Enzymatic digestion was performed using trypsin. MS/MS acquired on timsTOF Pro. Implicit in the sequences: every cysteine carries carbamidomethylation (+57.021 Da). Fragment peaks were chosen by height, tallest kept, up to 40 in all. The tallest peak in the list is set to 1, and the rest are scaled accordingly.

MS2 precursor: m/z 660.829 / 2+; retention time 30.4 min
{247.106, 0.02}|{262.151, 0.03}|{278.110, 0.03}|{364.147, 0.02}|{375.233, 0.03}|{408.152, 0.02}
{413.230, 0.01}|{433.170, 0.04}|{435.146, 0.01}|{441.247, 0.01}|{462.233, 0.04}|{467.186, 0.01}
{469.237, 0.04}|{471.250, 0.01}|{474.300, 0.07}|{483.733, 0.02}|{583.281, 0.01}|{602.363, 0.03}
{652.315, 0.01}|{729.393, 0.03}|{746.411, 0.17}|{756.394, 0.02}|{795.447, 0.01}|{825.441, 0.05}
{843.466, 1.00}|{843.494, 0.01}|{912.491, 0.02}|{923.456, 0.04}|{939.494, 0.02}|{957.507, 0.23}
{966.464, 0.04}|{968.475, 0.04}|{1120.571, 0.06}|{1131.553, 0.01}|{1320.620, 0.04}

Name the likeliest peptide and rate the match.
AEYNPSGQVLSR
Assignment confidence: very high

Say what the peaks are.
262.151 y2, 278.110 internal YN, 364.147 b3, 375.233 y3, 413.230 y8-H2O++, 469.237 internal PSGQV, 474.300 y4, 602.363 y5, 652.315 precursor-NH3++, 729.393 y7-NH3, 746.411 y7, 843.466 y8, 939.494 y9-H2O, 957.507 y9, 1120.571 y10

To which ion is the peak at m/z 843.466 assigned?
The peak at m/z 843.466 comes from y8, that is, the last 8 residues (PSGQVLSR), charge 1+.

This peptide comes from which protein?
Peptidase S1 domain-containing protein (GSONMT00047915001, A0A060XGG8, Oncorhynchus mykiss), residues 269 to 280; number of other genes with the same peptide: 1.

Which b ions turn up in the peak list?
b3.

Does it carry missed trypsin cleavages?
No.